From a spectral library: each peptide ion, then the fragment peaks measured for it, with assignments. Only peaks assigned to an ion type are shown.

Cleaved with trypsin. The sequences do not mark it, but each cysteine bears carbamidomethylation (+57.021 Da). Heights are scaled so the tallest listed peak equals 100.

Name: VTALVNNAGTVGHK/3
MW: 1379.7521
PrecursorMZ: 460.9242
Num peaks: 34
110.072 33 immonium H
129.067 13 AG internal
129.102 39 y1-18
130.086 18 y1-17
145.097 19 TA-28 internal
147.113 33 y1
157.133 49 AL-28 internal
173.092 35 TA internal
173.129 100 a2
183.113 46 b2-18
185.128 61 AL internal
185.165 28 LV-28 internal
201.123 46 b2
213.160 13 LV internal
214.118 20 VN internal
254.150 32 b3-18
258.143 24 GTV internal
266.161 24 y2-18
284.171 17 y2
286.176 27 TAL internal
341.192 38 y3
385.241 20 b4
440.260 14 y4
498.762 12 y10^2
541.308 16 y5
580.320 25 y6-18
598.332 96 y6
669.364 46 y7
783.403 20 y8
879.438 14 y9-18
880.427 25 y9-17
897.447 62 y9
979.494 19 y10-17
996.517 36 y10
ID confidence: 99%